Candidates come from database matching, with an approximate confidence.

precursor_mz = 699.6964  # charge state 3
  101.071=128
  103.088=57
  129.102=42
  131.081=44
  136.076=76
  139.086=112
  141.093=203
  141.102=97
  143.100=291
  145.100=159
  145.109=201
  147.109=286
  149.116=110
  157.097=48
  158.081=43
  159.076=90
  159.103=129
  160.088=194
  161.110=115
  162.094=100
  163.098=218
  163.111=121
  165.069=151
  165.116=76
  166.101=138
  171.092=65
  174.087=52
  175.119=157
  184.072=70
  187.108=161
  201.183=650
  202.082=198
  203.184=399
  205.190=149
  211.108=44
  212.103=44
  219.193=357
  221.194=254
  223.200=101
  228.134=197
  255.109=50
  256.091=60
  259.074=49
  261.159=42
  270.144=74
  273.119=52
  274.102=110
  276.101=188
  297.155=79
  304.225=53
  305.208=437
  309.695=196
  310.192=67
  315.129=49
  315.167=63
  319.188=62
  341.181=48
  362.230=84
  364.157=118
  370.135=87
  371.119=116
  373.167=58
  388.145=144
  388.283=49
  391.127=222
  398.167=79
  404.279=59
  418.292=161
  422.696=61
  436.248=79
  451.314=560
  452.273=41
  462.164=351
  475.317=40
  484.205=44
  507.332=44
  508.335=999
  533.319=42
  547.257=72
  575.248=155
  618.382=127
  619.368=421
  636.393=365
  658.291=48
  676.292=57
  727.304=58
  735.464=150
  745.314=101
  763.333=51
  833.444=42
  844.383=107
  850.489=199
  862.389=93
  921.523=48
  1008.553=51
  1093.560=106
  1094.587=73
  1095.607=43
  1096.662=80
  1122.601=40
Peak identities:
y1+ +K(+304.21): 451.314
y2+ +G: 508.335
y3+ +Q: 636.393
y4+ +V: 735.464
y5+ +D: 850.489
y6+ +A: 921.523
y7+ +S: 1008.553
y8+ +N: 1122.601
b2+ +M(+15.99)Q: 276.101
b3+ +D: 391.127
b4+ +A: 462.164
b5+ +I: 575.248
b6+ +T: 676.292
b7+ +S: 763.333
b8+ +V: 862.389
y3-H2O+: 618.382
y3-NH3+: 619.368
y3-NH3++: 310.192
b2-CH4SO+: 212.103
b2-NH3+: 259.074
b4-CH4SO+: 398.167
b6-H2O+: 658.291
b7-H2O+: 745.314
b8-H2O+: 844.383
internal-NSA-H2O: 255.109
internal-SAD-H2O: 256.091
internal-NSA: 273.119
internal-SAD: 274.102
internal-INS-H2O: 297.155
internal-QDA: 315.129
internal-INS: 315.167
internal-SADV: 373.167
internal-NSAD: 388.145
imm. Q: 101.071
Potential peptides:
* M(+15.99)QDAITSVINSADVQGK(+304.21): 99%
Modifications: oxidation on M1 and an iTRAQ 8-plex tag on K17 | Chemical formula: C80[13C]7H149N24[15N]O32S | Monoisotopic mass: 2096.0726 Da | Protein: Allophycocyanin beta subunit (apcB, B0JRU8) | Order not shown by the fragments: M1-Q2

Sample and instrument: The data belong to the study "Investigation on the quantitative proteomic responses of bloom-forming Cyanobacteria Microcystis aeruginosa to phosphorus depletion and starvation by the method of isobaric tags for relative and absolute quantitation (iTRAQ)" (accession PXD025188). Material from Microcystis aeruginosa was analysed. Cells ground in liquid nitrogen, TCA/acetone precipitation, SDT lysis, FASP trypsin digestion, 8-plex iTRAQ labelling, pooled, SCX fractionation into 15 fractions, C18 nanoLC-MS/MS (60 min) on Q Exactive, positive mode, top-10 HCD. Sample details: strain: FACHB-905; material: cells; medium: BG-11 with varied phosphorus; time: 7 days; mixed conditions: phosphorus 5.4 mg/L (2 replicates), 0.054 mg/L (3 replicates), 0 mg/L (3 replicates); fraction: SCX fraction 8. The peptides come from proteins digested with trypsin. Instrument: Q Exactive HF; fragmentation: HCD.